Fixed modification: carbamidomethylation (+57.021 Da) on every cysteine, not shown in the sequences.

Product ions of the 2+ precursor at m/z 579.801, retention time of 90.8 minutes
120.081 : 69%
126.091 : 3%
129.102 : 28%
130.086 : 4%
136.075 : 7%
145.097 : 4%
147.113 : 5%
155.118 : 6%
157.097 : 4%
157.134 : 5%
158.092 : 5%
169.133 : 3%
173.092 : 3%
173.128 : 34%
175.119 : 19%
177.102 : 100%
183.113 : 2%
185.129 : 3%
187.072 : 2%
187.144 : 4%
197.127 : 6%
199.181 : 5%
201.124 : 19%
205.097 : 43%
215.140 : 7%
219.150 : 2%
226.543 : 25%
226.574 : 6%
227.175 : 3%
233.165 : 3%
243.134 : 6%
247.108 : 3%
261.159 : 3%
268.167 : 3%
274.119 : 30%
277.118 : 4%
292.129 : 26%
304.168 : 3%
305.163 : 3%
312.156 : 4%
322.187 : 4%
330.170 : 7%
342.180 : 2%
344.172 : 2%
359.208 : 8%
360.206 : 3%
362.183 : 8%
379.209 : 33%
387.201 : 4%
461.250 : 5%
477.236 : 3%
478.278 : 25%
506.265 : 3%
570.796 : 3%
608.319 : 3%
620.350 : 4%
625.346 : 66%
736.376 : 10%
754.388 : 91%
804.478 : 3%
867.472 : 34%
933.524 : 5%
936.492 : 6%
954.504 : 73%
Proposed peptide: GFSLEFVGFR
Certainty: 99%
Modified residues: none
Theoretical neutral mass: 1157.5869 Da
Cleavages seen: 8 of 9
Source protein: DNA-directed RNA polymerase subunit beta (rpoB, H9UF09)
Residues: 64-73
Protein's organism: Fervidobacterium pennivorans
Precursor neutral mass: 1157.587 Da
Residues the ladder does not order: G1-F2
Ions assigned: 175.119 y_1, 322.187 y_2, 379.209 y_3, 478.278 y_4, 625.346 y_5, 754.388 y_6, 867.472 y_7, 954.504 y_8, 205.097 b_2, 292.129 b_3, 158.092 y_1-NH3, 305.163 y_2-NH3, 362.183 y_3-NH3, 461.250 y_4-NH3, 608.319 y_5-NH3, 736.376 y_6-H2O, 936.492 y_8-H2O, 274.119 b_3-H2O, 387.201 b_4-H2O, 177.102 a_2, 570.796 p-H2O²⁺, 129.102 VG-CO internal, 157.097 VG internal, 173.128 SL-CO internal, 183.113 SL-H2O internal, 201.124 SL internal, 215.140 LE-CO internal, 243.134 LE internal, 277.118 EF internal, 304.168 FVG internal, 477.236 FSLE internal, 120.081 imm F

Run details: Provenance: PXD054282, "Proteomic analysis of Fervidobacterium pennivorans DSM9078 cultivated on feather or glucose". Sample organism: Fervidobacterium pennivorans DSM 9078. Sample details: strain: DSM 9078; genome: CP003260. The sample was digested using trypsin. The mass spectrometer used for acquisition was Orbitrap Exploris 480.